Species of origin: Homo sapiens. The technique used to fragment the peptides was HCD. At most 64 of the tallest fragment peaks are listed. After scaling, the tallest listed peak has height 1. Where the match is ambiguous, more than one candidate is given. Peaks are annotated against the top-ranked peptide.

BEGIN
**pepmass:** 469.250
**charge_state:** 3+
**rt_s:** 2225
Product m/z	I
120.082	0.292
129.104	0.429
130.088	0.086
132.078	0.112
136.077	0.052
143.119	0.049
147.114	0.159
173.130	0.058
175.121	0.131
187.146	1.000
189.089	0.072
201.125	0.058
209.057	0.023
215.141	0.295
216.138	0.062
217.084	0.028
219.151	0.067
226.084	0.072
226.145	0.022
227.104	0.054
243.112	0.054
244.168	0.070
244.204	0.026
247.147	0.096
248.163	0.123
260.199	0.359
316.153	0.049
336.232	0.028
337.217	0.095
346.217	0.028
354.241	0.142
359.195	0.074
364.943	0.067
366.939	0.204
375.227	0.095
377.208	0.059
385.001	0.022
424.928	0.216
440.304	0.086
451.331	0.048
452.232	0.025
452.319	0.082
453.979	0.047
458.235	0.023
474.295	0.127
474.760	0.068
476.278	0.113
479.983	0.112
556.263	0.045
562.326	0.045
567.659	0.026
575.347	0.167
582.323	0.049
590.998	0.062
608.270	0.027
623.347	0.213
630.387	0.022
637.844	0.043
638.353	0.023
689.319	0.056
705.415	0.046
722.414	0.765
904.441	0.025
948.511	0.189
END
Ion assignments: 147.114 -> y1, 260.199 -> y2, 375.227 -> y3, 474.295 -> y4, 575.347 -> y5, 722.414 -> y6, 948.511 -> y8, 474.760 -> y8^2, 582.323 -> y10^2, 243.112 -> b2, 458.235 -> b4, 129.104 -> y1-H2O, 130.088 -> y1-NH3, 637.844 -> y11-NH3^2, 226.084 -> b2-NH3, 316.153 -> internal TVD, 689.319 -> internal PEFTVD, 120.082 -> immonium F
Best match: NQSKPEFTVDLK
Posterior probability: 0.90
Mods: none | Molecular formula: C62H100N16O21 | Calculated mass: 1404.7249 Da | Intensity explained: 41% | Bond coverage: 8 of 11 | Taxon: Homo sapiens | Neutral mass: 1404.728 Da | Order not fixed by the main ion series: N1-Q2, S3-K4, P5-E6